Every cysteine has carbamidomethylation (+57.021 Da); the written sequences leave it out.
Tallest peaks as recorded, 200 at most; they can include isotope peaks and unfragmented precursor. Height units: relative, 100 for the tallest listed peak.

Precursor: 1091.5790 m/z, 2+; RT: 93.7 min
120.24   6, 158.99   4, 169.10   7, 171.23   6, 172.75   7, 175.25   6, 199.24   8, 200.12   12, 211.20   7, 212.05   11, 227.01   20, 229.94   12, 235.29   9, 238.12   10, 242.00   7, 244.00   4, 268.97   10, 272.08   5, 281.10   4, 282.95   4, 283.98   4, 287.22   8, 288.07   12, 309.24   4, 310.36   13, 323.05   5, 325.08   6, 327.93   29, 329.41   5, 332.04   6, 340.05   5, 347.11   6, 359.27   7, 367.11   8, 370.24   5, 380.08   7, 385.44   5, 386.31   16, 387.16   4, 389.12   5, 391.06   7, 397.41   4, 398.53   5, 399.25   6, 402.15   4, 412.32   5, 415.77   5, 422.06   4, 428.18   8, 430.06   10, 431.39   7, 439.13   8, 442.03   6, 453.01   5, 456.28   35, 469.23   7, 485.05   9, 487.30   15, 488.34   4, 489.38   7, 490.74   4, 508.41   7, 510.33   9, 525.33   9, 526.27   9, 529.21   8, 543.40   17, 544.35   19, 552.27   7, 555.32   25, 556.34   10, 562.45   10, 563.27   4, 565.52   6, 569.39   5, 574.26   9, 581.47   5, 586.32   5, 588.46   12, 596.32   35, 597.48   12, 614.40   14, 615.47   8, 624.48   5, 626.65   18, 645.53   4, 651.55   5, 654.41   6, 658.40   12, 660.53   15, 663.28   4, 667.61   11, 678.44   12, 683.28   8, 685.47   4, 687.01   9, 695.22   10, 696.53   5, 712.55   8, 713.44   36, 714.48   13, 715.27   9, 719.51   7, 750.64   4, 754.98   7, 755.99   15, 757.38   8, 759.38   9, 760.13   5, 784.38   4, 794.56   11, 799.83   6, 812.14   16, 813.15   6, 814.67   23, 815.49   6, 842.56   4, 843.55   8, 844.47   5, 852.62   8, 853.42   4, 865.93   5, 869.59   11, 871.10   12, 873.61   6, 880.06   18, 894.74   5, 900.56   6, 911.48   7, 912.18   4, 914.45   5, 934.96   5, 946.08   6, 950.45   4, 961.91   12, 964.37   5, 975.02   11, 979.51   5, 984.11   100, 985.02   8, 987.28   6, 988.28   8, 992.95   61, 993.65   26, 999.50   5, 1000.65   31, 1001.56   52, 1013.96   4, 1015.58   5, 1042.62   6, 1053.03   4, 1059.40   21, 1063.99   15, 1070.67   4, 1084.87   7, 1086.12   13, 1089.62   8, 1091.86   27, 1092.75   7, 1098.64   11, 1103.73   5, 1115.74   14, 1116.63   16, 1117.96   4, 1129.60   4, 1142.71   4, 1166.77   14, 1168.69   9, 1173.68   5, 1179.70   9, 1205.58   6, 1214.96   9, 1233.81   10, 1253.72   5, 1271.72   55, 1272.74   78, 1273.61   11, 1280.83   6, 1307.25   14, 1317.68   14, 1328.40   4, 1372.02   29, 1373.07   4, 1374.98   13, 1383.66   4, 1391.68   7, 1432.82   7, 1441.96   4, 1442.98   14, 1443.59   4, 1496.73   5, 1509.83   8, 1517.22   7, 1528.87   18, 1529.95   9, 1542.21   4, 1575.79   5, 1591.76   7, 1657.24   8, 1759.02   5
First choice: VVPETGASAVGVDWGVDLAALR [0.99]
Mods: none | Formula: C97H156N26O31 | Calculated monoisotopic mass: 2181.1430 Da | Error: +0.2 ppm | Share of listed intensity explained: 18% | Bonds covered: 10 of 21 | Taxon: Methylorubrum extorquens | Precursor neutral mass: 2181.143 Da
What each peak is:
y(20)^2 992.95
y(12) 1271.72
a(8) 713.44
y(9) 1000.65
a(6) 555.32
y(15) 1528.87
y(5) 543.40
y(10) 1115.74
y(6) 658.40
y(10)-17 1098.64
y(5)-18 525.33
y(15) 13C 1529.95
y(7) 757.38
b(2) 199.24
b(5)-18 508.41
b(10) 911.48
y(3) 359.27
y(1) 175.25
b(7) 654.41
a(2) 171.23
y(12)-18 1253.72
y(4)-18 412.32
a(9) 784.38
b(11)-18 950.45

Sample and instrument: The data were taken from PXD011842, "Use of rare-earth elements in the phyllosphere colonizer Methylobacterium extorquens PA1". The sample was prepared from Methylorubrum extorquens PA1. Experimental condition: strain: PA1; material: bacterial cells. Proteins were subjected to digestion with trypsin. Data were collected with HCD fragmentation on Orbitrap Fusion. MS2 resolution: low (0.5 m/z tolerance).